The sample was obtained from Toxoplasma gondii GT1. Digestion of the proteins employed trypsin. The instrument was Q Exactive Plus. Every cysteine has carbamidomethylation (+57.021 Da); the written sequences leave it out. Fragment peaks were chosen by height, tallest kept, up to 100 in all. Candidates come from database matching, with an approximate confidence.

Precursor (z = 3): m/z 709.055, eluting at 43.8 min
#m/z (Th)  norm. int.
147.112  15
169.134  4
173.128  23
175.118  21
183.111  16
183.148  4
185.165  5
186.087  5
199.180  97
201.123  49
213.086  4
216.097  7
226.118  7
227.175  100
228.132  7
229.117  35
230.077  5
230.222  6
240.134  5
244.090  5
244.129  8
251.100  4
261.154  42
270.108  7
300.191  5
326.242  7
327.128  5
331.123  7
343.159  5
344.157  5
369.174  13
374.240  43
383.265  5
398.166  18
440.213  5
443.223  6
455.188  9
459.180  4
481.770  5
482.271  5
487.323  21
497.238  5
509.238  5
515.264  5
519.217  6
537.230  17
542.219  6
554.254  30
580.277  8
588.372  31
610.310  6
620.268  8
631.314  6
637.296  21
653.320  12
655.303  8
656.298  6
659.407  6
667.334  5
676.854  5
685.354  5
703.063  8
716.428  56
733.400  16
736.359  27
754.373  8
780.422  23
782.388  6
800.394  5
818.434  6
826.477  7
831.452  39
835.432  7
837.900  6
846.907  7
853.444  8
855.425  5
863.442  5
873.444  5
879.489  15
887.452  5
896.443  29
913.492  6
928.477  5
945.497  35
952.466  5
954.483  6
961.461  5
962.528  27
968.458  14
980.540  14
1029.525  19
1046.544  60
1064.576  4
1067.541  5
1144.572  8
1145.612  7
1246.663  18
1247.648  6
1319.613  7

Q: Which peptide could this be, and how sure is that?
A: IIVGPDGQVTVTNDGATILNK (secure, 99%)

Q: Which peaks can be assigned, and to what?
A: 147.112 is y(1) +K; 261.154 is y(2) +N; 374.240 is y(3) +L; 487.323 is y(4) +I; 588.372 is y(5) +T; 659.407 is y(6) +A; 716.428 is y(7) +G; 831.452 is y(8) +D; 945.497 is y(9) +N; 1046.544 is y(10) +T; 1145.612 is y(11) +V; 1246.663 is y(12) +T; 227.175 is b(2) +II; 326.242 is b(3) +V; 383.265 is b(4) +G; 780.422 is b(8); 879.489 is b(9) +V; 980.540 is b(10) +T; 244.129 is y(2)-NH3; 928.477 is y(9)-NH3; 1029.525 is y(10)-NH3; 515.264 is y(10)-NH3++; 863.442 is y(17)-NH3++; 962.528 is b(10)-H2O; 199.180 is a(2); 173.128 is int VT-CO; 183.111 is int VT-H2O; 186.087 is int GQ; 201.123 is int VT; 213.086 is int PD; 216.097 is int TN; 228.132 is int QV; 230.077 is int ND; 244.090 is int DGA; 270.108 is int GPD; 300.191 is int VTV; 327.128 is int GPDG; 331.123 is int TND; 369.174 is int VGPD; 398.166 is int PDGQ

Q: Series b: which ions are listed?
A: b2, b3, b4, b8, b9 and b10.

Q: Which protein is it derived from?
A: T-complex protein 1 subunit epsilon (TGGT1_202370, A0A125YJE9), residues 56 to 76.

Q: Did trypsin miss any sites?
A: Zero.